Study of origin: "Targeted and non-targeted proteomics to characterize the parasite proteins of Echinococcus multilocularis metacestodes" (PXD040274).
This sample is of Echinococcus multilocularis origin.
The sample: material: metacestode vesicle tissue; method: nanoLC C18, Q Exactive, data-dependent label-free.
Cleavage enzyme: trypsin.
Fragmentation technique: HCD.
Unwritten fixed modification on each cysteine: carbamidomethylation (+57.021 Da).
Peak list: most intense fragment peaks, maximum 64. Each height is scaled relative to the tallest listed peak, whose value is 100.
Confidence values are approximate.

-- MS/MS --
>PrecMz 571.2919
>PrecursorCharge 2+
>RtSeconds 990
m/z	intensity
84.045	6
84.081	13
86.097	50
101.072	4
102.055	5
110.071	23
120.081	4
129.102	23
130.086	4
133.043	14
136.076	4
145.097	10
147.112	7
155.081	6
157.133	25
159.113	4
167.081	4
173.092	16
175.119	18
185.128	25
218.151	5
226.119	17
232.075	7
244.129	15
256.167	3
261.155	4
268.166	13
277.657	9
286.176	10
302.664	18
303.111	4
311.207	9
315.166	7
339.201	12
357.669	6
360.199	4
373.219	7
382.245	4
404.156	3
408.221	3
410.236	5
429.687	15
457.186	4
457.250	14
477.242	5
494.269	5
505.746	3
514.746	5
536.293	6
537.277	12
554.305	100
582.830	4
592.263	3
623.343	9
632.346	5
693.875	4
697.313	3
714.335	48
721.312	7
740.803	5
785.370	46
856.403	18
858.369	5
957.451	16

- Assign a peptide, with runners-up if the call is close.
  1. LATAACPPGQR: 0.99

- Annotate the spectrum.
  - 175.119: y1
- 360.199: y3
- 457.250: y4
- 554.305: y5
- 277.657: y5++
- 714.335: y6
- 357.669: y6++
- 785.370: y7
- 856.403: y8
- 957.451: y9
- 514.746: y10++
- 185.128: b2
- 286.176: b3
- 537.277: y5-NH3
- 697.313: y6-NH3
- 505.746: y10-H2O++
- 268.166: b3-H2O
- 339.201: b4-H2O
- 410.236: b5-H2O
- 157.133: a2
- 145.097: internal AT-CO
- 155.081: internal PG
- 173.092: internal AT
- 226.119: internal ATA-H2O
- 232.075: internal AC
- 244.129: internal ATA
- 303.111: internal AAC
- 315.166: internal ATAA
- 404.156: internal TAAC
- 84.045: imm. Q-NH3
- 86.097: imm. L/I
- 101.072: imm. Q
- 133.043: imm. C(cam)